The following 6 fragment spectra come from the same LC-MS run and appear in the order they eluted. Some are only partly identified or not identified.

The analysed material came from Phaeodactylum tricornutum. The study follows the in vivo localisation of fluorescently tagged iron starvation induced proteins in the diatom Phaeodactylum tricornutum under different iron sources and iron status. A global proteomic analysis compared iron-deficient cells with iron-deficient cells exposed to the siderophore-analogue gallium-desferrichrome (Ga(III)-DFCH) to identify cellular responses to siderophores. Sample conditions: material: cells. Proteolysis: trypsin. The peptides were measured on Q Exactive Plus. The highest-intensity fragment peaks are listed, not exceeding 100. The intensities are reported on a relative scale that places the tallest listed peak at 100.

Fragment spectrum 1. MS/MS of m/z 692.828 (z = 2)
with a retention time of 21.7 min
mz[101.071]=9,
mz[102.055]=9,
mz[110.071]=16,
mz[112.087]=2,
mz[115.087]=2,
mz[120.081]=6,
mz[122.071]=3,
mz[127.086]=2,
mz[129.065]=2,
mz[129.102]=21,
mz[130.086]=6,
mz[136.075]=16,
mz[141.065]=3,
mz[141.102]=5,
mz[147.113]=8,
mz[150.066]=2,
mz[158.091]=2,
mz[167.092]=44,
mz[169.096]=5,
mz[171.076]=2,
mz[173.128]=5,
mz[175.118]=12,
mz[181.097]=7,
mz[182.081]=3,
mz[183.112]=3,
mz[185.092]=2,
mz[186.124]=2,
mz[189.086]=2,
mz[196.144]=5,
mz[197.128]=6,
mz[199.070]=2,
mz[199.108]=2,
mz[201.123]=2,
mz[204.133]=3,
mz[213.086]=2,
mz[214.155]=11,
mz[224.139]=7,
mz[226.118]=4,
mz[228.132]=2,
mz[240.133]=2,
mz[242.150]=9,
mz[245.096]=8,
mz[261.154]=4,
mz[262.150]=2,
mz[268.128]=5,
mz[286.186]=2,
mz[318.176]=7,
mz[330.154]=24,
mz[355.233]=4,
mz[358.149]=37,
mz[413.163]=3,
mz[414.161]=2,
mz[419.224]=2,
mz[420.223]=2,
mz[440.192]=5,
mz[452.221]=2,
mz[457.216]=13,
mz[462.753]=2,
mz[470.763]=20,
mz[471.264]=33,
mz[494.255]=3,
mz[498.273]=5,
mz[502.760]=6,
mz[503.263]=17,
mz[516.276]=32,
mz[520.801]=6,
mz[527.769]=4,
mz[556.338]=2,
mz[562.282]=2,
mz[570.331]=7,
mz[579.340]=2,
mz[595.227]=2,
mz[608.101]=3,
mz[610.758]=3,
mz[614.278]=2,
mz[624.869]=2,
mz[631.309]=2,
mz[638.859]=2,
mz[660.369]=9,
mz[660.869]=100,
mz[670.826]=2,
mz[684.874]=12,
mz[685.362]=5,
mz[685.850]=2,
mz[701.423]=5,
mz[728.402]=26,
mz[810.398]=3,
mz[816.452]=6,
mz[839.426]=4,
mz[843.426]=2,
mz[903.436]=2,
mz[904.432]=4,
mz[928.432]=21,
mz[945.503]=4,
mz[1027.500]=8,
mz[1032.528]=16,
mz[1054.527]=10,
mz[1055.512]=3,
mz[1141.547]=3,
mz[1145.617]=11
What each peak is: immonium E = 102.055, immonium H = 110.071, y1-H2O = 129.102, y1-NH3 = 130.086, immonium Y = 136.075, y1 = 147.113, a1 = 167.092, y2-H2O = 186.124, y2 = 204.133, y3 = 261.154, y4 = 318.176, a2 = 330.154, b2 = 358.149, int(PAED) = 413.163, y5 = 419.224, b3 = 457.216, y6-H2O = 498.273, y6 = 516.276, b12-H2O(2+) = 610.758, y7-NH3 = 614.278, y7 = 631.309, y10 = 928.432, y11 = 1027.500
First choice: (cam)-HYVPAEDPTGGGK, possible, 55% or H(cam)YVPAEDPTGGGK, unlikely, 15%

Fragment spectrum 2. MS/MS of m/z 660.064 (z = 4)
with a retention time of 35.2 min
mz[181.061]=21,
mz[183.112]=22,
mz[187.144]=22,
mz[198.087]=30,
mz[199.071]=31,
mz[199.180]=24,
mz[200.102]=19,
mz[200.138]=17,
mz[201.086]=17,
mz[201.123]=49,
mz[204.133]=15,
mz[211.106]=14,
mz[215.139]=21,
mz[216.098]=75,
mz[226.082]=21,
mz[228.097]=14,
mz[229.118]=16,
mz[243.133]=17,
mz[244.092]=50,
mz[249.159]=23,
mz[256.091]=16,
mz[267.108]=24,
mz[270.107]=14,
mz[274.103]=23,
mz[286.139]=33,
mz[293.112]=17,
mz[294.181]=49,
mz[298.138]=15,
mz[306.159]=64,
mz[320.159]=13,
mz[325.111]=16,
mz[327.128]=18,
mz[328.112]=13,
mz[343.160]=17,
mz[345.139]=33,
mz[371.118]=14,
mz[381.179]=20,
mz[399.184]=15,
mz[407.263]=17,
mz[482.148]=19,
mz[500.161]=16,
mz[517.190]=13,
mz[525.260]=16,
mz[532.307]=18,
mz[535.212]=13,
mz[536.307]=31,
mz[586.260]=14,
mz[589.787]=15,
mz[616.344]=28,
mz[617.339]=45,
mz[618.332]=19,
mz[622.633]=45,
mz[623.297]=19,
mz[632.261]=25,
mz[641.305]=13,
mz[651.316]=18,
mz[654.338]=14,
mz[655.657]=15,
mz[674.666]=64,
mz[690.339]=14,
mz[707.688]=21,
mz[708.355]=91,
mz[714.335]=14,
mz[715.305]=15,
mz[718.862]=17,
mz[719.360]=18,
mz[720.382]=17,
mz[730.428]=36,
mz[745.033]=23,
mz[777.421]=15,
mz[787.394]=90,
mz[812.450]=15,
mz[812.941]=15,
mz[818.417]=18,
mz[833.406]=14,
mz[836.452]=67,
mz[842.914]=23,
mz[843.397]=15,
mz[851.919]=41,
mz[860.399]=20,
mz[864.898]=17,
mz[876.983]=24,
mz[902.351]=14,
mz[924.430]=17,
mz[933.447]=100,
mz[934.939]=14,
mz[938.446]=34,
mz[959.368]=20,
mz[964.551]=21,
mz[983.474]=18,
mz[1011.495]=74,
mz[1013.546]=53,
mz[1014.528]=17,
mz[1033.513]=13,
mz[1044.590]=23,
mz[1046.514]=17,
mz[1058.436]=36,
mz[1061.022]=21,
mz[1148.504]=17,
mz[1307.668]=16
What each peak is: y3(2+) = 204.133, b3-H2O = 256.091, b3 = 274.103, int(EVG) = 286.139, y2 = 294.181, int(GVY) = 320.159, int(TNE-H2O) = 327.128, int(NEV) = 343.160, int(TNE) = 345.139, b4-NH3 = 371.118, y3 = 407.263, b5-NH3 = 500.161, b5 = 517.190, y13(3+) = 525.260, y9(2+) = 532.307, y4 = 536.307, y15(3+) = 622.633, y11(2+) = 654.338, y16(3+) = 655.657, y17(3+) = 674.666, y6-H2O = 690.339, y18(3+) = 707.688, y6 = 708.355, y12(2+) = 718.862, y12(2+) 13C = 719.360, y13(2+) = 787.394, y7 = 836.452, y14-H2O(2+) = 842.914, y14-NH3(2+) = 843.397, y14(2+) = 851.919, y15-H2O(2+) = 924.430, y15(2+) = 933.447, y8 = 964.551, y17(2+) = 1011.495, y18(2+) = 1061.022, y11 = 1307.668
First choice: GDTNEVGVYEHEDEVKKGDELFK, likely, 75%

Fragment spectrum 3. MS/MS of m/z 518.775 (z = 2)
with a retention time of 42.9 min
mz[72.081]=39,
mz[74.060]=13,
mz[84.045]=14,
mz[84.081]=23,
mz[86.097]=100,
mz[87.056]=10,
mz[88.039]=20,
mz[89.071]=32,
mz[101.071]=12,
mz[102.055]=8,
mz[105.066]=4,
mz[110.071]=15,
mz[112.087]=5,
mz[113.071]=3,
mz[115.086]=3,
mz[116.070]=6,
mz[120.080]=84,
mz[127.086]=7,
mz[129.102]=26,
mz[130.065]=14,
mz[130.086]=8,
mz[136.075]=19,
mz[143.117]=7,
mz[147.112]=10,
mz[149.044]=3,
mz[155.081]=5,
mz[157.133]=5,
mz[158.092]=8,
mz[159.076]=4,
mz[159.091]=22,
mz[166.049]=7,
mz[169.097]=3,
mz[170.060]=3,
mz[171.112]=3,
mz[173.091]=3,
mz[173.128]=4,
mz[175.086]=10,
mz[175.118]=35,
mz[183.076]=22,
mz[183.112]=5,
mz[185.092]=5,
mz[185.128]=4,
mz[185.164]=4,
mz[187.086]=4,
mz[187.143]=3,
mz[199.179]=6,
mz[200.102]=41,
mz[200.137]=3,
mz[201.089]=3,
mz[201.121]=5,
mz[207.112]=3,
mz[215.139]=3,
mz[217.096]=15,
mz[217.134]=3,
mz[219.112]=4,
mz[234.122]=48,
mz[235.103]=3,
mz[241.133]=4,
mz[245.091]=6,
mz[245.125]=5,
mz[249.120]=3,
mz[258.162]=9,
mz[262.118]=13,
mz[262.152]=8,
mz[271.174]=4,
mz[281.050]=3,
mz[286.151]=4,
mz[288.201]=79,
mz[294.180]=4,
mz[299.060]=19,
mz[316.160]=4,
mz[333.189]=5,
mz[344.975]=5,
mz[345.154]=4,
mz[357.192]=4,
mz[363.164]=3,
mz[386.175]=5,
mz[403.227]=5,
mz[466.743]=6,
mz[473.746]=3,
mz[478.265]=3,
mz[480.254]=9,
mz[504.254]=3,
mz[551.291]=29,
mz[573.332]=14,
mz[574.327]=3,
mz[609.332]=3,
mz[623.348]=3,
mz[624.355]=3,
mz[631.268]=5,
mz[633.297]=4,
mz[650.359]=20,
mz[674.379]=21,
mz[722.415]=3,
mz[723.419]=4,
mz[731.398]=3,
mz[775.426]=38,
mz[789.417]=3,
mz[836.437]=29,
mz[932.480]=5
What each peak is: immonium V = 72.081, immonium Q-NH3 = 84.045, immonium Q = 101.071, immonium R-NH3 = 112.087, immonium F = 120.080, y1-NH3 = 158.092, immonium W = 159.091, y1 = 175.118, b2-NH3 = 183.076, b2 = 200.102, y2-NH3 = 245.125, y2 = 262.152, y3-NH3 = 316.160, y3 = 333.189, int(WVA) = 357.192, y8-H2O(2+) = 473.746, y4 = 480.254, y5 = 551.291, y6 = 650.359, y7 = 836.437
First choice: AQWVAFASR at M+1, confident, 99%

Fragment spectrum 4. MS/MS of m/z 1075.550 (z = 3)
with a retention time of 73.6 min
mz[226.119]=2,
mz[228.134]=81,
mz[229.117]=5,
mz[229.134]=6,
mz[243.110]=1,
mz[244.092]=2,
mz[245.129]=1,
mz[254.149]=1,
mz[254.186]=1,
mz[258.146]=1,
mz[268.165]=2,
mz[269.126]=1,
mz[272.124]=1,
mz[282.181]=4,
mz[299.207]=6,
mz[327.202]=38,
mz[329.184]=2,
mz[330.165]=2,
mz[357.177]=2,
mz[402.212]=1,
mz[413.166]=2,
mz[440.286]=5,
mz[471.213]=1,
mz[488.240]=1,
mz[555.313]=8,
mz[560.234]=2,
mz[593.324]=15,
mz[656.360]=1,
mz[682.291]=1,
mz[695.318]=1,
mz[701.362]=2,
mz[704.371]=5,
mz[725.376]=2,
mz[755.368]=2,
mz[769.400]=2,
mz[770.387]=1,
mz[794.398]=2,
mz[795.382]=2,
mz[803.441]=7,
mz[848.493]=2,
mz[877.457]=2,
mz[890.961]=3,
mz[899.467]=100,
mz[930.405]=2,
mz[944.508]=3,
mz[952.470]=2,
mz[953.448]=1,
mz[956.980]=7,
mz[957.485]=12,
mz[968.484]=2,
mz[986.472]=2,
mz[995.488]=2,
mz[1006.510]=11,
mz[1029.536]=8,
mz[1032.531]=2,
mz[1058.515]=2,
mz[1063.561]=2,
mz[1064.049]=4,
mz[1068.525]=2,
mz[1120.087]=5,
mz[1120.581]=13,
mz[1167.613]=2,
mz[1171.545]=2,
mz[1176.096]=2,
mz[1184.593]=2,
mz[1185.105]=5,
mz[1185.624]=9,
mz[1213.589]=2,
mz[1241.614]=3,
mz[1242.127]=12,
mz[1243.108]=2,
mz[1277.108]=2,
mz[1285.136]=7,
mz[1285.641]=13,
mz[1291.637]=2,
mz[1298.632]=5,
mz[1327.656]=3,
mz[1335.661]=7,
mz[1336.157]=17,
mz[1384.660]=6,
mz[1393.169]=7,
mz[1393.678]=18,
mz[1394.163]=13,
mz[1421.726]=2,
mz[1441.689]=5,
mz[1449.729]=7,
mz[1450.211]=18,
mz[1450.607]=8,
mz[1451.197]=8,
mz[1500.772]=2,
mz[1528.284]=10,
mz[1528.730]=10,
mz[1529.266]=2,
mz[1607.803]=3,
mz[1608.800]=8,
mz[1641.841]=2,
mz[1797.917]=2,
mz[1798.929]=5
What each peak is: b2 = 228.134, int(LD) = 229.117, int(NE) = 244.092, y4-NH3(2+) = 245.129, a3 = 299.207, b3 = 327.202, int(LDT) = 330.165, int(ENL) = 357.177, y3-NH3 = 402.212, b4 = 440.286, b5 = 555.313, y10(2+) = 593.324, b6 = 656.360, y12(2+) = 701.362, y6 = 704.371, b7-H2O = 725.376, int(PIWTDR) = 769.400, y13(2+) = 794.398, y7 = 803.441, y15-NH3(2+) = 890.961, y15(2+) = 899.467, y16(2+) = 956.980, y16(2+) 13C = 957.485, b9 = 986.472, y17(2+) = 1006.510, y9 = 1029.536, y19(2+) = 1120.087, y19(2+) 13C = 1120.581, y10-H2O = 1167.613, y20-NH3(2+) = 1176.096, y20(2+) = 1184.593, y10 = 1185.624, b11 = 1213.589, y21(2+) = 1241.614, y22(2+) = 1285.136, y22(2+) 13C = 1285.641, y23(2+) = 1335.661, y23(2+) 13C = 1336.157, y24(2+) = 1393.169, y24(2+) 13C = 1393.678, y25(2+) = 1449.729, y15 = 1797.917
First choice: (cam)-IGVLDTSNENLVDPIWTDRPEVPTSPFR, likely, 75%

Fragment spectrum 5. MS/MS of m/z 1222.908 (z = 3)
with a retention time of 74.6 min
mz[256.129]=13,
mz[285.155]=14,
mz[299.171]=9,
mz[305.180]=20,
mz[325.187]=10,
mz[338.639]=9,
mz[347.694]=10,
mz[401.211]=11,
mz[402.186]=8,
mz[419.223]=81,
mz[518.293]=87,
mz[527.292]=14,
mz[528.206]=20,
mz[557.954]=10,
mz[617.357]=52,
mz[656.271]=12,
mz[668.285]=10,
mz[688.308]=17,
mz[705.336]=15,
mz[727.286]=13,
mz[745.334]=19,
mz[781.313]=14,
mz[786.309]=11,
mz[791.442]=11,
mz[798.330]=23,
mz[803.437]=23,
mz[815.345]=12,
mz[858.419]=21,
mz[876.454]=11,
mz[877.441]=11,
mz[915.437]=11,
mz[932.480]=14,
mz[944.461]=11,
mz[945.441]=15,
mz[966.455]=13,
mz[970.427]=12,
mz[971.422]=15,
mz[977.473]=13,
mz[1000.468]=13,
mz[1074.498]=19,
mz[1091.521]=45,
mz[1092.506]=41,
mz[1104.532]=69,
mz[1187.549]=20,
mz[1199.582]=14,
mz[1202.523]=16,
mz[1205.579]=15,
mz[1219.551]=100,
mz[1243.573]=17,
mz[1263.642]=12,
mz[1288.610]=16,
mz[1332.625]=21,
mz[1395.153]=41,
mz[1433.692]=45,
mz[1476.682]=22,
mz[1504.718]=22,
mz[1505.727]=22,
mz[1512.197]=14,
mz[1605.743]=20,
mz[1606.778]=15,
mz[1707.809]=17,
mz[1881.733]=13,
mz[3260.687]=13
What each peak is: int(NIG) = 285.155, y3 = 305.180, y4-H2O = 401.211, y4 = 419.223, y5 = 518.293, int(PGNGSD) = 528.206, y6 = 617.357, b6-NH3 = 688.308, b6 = 705.336, b7-NH3 = 745.334, y7 = 803.437, b8-NH3 = 858.419, y8 = 932.480, b9-H2O = 944.461, b9-NH3 = 945.441, b10-NH3 = 1074.498, b10 = 1091.521, y10 = 1104.532, y11-NH3 = 1202.523, y11 = 1219.551, y12 = 1332.625, y13 = 1433.692, y14 = 1504.718, y14 13C = 1505.727
First choice: LNIGC(cam)FGLSEPGNGSDAGAAATTATLDGDEWVVNGTK at M+1, probable, 85%

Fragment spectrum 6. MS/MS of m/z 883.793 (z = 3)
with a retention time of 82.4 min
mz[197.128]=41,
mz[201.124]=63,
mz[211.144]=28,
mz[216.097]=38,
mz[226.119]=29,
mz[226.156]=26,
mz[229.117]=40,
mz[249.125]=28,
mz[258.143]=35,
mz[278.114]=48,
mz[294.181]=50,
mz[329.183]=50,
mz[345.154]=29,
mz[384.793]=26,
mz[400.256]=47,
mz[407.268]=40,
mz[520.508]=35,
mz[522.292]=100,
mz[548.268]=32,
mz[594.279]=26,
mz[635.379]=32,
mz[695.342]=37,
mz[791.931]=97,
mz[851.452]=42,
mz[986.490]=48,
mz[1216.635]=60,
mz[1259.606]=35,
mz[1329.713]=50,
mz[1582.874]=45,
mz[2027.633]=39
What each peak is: int(IS) = 201.124, int(TN) = 216.097, int(LD) = 229.117, int(FT) = 249.125, int(TGV) = 258.143, int(YN) = 278.114, y2 = 294.181, b4 = 329.183, y3 = 407.268, y4 = 522.292, y5 = 635.379, y14(2+) = 791.931, y10 = 1216.635, y11 = 1329.713, y14 = 1582.874
First choice: GLTGVYNFTNPGVISH(ox)NQVLDLFK, unlikely, 35%